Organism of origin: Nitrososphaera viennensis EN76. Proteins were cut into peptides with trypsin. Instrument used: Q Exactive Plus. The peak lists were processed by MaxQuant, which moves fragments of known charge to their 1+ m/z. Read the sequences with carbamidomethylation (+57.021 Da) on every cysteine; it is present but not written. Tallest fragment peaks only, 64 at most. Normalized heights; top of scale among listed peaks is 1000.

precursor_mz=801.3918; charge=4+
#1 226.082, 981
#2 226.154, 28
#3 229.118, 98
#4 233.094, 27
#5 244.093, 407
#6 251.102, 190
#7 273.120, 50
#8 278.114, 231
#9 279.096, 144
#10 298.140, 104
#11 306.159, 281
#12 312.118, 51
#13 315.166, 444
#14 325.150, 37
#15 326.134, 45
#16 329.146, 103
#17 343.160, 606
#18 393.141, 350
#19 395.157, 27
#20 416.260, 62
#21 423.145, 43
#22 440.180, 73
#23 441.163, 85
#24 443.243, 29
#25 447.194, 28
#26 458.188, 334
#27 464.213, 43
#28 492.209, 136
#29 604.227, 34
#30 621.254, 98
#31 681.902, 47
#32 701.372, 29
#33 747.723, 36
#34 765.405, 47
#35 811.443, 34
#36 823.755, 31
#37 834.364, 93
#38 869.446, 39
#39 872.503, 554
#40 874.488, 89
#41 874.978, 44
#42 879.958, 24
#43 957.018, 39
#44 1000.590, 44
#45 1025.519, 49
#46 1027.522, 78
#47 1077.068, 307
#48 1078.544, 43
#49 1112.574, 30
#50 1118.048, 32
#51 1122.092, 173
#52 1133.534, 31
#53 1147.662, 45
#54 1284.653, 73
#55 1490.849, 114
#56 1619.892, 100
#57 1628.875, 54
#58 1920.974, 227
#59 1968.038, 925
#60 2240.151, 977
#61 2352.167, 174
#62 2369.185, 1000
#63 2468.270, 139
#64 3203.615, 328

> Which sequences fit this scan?
(+42.01)-SNVDYNVESGQGYQEGASKFKPIKVEMR
Estimated confidence: very strong
Other candidates: none in contention

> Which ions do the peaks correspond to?
y(2) 306.159, y(7) 872.503, y(8) 1000.590, y(9) 1147.662, y(11)^2 681.902, y(13) 1490.849, y(14) 1619.892, y(15)^2 874.488, y(17) 1968.038, y(19)^2 1077.068, y(20) 2240.151, y(21) 2369.185, y(22) 2468.270, b(2) 244.093, b(3) 343.160, b(4) 458.188, b(5) 621.254, b(7) 834.364, y(21)-17 2352.167, b(2)-18 226.082, b(3)-18 325.150, b(3)-17 326.134, b(4)-18 440.180, b(4)-17 441.163, b(5)-17 604.227, a(3) 315.166, int(KP) 226.154, int(VE) 229.118, int(DY-28) 251.102, int(SGQ) 273.120, int(YN) 278.114, int(DY) 279.096, int(NVD) 329.146, int(DYN) 393.141, int(NVDY) 492.209